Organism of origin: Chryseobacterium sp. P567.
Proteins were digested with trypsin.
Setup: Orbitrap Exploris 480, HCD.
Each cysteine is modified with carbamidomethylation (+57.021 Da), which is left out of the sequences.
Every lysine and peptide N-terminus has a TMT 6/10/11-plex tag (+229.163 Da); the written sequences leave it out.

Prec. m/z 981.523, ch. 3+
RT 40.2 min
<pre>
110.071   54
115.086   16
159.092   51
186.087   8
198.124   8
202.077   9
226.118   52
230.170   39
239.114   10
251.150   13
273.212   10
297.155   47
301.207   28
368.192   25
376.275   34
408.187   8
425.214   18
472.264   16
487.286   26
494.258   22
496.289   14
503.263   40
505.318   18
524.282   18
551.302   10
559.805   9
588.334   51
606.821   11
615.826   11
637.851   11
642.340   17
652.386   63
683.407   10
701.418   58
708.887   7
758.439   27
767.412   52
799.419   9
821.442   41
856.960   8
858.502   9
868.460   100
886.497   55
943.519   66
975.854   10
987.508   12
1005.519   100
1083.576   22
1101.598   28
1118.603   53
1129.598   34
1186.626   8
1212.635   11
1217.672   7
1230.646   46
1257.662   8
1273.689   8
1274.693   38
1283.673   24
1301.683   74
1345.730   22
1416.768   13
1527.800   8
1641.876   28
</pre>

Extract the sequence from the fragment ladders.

Neutral precursor mass: 2941.547 Da, from m/z 981.523 at charge 3+.

y series (read from the C-terminus; start 19.018, water plus a proton):
y1 376.275: +357.257 = K(+229.16)
y2 505.318: +129.043 = E
y3 652.386: +147.068 = F
y4 767.412: +115.026 = D
y5 868.460: +101.048 = T
y6 1005.519: +137.059 = H
y7 1118.603: +113.084 = L/I
y8 1217.672: +99.069 = V
y9 1274.693: +57.021 = G
y10 1345.730: +71.037 = A
y11 1416.768: +71.038 = A
y13 1641.876: +225.108 = a mass that would fit P + Q
From the last y ion to the whole peptide (MH+): 1300.68 = unidentified residues

Reading from the N-terminal end, the b series starts at a proton (1.007):
b1 301.207: +300.200 = A with the terminal +229.16
b2 487.286: +186.079 = W
b3 588.334: +101.048 = T
b4 701.418: +113.084 = L/I
b5 758.439: +57.021 = G
b6 886.497: +128.058 = Q
b7 943.519: +57.022 = G
b8 1129.598: +186.079 = W
b9 1230.646: +101.048 = T
b10 1301.683: +71.037 = A

Combined: AWTLGQGWTA[gap 225.108]AAGVLHTDFEK. These steps give only the mass of each gap. Read L as L or I.

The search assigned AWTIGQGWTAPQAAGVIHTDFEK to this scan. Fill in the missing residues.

PQ weighs 225.111, for the gap of 225.108.
Its calculated mass is 2941.549 Da, and the precursor gives 2941.547.

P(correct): 99%
Fragment assignments: 110.071 = imm H, 159.092 = imm W, 186.087 = int. GQ, 198.124 = int. PQ-28, 226.118 = int. PQ, 230.170 = tag ion, 239.114 = int. HT, 251.150 = int. IH, 273.212 = a1, 297.155 = int. APQ, 301.207 = b1, 368.192 = int. APQA, 376.275 = y1, 425.214 = int. PQAAG, 487.286 = b2, 494.258 = y6-18^2, 503.263 = y6^2, 505.318 = y2, 524.282 = int. PQAAGV, 559.805 = y7^2, 588.334 = b3, 637.851 = y9^2, 652.386 = y3, 683.407 = b4-18, 701.418 = b4, 708.887 = y11^2, 758.439 = b5, 767.412 = y4, 821.442 = y13^2, 856.960 = y14^2, 858.502 = a6, 868.460 = y5, 886.497 = b6, 943.519 = b7, 975.854 = precursor-17^3, 987.508 = y6-18, 1005.519 = y6, 1101.598 = a8, 1118.603 = y7, 1129.598 = b8, 1212.635 = b9-18, 1217.672 = y8, 1230.646 = b9, 1257.662 = y9-17, 1273.689 = a10, 1274.693 = y9, 1283.673 = b10-18, 1301.683 = b10, 1345.730 = y10, 1416.768 = y11, 1527.800 = y12-17, 1641.876 = y13